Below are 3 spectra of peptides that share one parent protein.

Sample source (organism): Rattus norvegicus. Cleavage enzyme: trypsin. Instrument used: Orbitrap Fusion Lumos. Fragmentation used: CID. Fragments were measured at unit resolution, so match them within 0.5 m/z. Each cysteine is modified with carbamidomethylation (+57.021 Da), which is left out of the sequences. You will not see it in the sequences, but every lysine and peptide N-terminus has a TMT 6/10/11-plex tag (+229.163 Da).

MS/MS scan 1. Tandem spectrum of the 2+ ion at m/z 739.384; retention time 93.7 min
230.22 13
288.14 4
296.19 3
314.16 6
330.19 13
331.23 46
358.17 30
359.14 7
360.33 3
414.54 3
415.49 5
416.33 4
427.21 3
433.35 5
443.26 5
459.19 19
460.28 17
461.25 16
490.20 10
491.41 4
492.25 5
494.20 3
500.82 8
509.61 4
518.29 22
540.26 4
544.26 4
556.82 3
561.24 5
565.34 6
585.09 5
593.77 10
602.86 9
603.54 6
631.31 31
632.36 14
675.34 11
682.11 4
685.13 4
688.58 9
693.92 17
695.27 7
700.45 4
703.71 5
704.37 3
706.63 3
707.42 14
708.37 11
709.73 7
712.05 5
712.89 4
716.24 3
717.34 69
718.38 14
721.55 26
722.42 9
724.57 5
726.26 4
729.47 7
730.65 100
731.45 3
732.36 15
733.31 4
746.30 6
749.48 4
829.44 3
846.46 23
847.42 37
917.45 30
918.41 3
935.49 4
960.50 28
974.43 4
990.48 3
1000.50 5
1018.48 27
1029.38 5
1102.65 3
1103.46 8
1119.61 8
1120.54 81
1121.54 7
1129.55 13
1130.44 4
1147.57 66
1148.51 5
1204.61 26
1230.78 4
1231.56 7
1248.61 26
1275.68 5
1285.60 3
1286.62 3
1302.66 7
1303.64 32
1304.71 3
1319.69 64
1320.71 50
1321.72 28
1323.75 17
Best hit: QCLTNATEGVR 99%
Matched peaks: y3-NH3 at 314.16, a1 at 330.19, y3 at 331.23, b1 at 358.17, b1+i at 359.14, y4-NH3 at 443.26, y4 at 460.28, a2 at 490.20, b2 at 518.29, y5-NH3 at 544.26, b3 at 631.31, y6 at 632.36, a4 at 704.37, parent-H2O^2 at 730.65, b4 at 732.36, b4+i at 733.31, y7 at 746.30, b5 at 846.46, y8 at 847.42, b6 at 917.45, b6+i at 918.41, y9 at 960.50, a7 at 990.48, b7-H2O at 1000.50, b7 at 1018.48, a8 at 1119.61, y10 at 1120.54, y10+i at 1121.54, b8-H2O at 1129.55, b8 at 1147.57, b8+i at 1148.51, b9 at 1204.61, a10 at 1275.68, b10-H2O at 1285.60, b10-NH3 at 1286.62, b10 at 1303.64, b10+i at 1304.71

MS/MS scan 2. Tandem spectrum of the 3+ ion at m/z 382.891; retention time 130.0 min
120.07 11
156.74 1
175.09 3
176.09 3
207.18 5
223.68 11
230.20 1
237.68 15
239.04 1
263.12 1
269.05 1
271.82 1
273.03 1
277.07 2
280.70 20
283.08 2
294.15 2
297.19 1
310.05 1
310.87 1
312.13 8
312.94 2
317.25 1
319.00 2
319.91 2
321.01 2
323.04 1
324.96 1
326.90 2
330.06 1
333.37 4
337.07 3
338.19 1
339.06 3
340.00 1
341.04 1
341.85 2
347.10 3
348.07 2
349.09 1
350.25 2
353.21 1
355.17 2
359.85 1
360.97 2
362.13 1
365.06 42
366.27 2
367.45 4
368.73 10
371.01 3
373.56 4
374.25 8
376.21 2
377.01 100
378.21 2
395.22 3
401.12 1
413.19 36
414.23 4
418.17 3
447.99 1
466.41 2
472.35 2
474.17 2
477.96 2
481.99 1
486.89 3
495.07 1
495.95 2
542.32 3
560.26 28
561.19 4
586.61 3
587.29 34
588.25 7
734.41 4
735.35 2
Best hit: FPLFTHR 99%
Matched peaks: imm. F at 120.07, y1 at 175.09, b2^2 at 237.68, y4^2 at 280.70, y2 at 312.13, y5^2 at 337.07, parent-H2O^3 at 377.01, y3-H2O at 395.22, y3 at 413.19, y3+i at 414.23, b5^2 at 418.17, b2 at 474.17, b6^2 at 486.89, y4 at 560.26, y4+i at 561.19, b3 at 587.29, b3+i at 588.25, b4 at 734.41, b4+i at 735.35

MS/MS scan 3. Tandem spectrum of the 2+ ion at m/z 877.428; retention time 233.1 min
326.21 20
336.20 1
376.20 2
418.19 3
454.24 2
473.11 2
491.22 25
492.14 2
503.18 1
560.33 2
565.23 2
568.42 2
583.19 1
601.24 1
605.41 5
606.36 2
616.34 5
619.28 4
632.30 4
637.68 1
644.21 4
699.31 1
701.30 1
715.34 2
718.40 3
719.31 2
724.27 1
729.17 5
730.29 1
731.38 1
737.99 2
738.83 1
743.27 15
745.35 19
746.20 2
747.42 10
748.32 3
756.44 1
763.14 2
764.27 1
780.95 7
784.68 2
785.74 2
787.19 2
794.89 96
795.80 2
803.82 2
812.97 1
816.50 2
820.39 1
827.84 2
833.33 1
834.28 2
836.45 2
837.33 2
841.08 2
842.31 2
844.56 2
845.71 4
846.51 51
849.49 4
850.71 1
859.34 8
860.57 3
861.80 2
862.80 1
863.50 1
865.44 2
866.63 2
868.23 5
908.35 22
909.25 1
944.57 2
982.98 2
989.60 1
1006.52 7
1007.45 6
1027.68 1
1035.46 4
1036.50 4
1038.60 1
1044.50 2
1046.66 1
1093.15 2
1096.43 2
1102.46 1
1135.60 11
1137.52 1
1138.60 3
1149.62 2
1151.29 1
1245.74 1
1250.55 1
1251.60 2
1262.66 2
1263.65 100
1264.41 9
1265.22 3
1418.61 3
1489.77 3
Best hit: CILMVCEQPEVF 99%
Matched peaks: y4 at 491.22, y4+i at 492.14, b3 at 616.34, y5 at 619.28, b4 at 747.42, b5 at 846.51, y7 at 908.35, y7+i at 909.25, b6 at 1006.52, b7 at 1135.60, y9 at 1138.60, y10 at 1251.60, b8 at 1263.65, b10 at 1489.77

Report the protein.
Aminopeptidase-like 1 (Npepl1, A0A8I5Y6D5).

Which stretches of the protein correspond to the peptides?
CILMVCEQPEVF (110-121), FPLFTHR (131-137), QCLTNATEGVR (169-179).

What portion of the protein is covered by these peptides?
30 of the 566 residues, or 5%.